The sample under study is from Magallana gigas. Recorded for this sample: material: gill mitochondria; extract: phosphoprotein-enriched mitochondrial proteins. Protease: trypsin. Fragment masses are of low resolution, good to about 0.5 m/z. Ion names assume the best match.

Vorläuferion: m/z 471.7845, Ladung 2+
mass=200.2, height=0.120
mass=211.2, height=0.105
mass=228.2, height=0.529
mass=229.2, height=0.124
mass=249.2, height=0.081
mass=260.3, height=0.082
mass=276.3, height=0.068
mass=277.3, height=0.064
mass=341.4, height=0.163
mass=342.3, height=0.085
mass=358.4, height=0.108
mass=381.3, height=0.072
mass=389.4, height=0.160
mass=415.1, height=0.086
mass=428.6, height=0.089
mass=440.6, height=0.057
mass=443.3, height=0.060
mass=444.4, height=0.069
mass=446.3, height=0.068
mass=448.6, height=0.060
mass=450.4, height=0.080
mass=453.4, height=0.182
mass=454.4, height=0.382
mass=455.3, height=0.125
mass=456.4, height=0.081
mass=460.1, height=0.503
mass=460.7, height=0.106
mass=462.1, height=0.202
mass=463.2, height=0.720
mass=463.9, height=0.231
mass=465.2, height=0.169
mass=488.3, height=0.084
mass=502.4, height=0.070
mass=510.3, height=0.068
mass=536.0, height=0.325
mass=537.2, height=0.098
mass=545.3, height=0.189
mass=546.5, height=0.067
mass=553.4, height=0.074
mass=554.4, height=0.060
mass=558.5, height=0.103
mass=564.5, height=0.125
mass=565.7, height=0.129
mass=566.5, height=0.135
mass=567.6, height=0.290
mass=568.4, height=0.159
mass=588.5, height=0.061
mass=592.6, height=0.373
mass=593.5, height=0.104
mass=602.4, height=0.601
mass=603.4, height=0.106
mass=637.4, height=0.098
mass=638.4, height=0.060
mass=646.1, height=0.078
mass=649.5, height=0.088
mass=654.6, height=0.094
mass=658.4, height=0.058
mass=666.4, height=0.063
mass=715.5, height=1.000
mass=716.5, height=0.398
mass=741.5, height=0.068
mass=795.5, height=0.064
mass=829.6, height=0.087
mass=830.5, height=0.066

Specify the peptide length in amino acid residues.
9 amino acid residues.

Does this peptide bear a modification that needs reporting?
No.

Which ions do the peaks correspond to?
y2 = 260.3, y3 = 389.4, y4 = 488.3, y5 = 545.3, y6 = 602.4, y7 = 715.5, y7++ = 358.4, y8 = 829.6, b2 = 228.2, b3 = 341.4, b6 = 554.4, b2-NH3 = 211.2, b4-NH3 = 381.3, b7-NH3 = 666.4, a2 = 200.2, precursor-H2O++ = 463.2, y5 isotope = 546.5, y6 isotope = 603.4, y7 isotope = 716.5

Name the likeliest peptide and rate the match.
LNLGGVELK
Certainty: 99%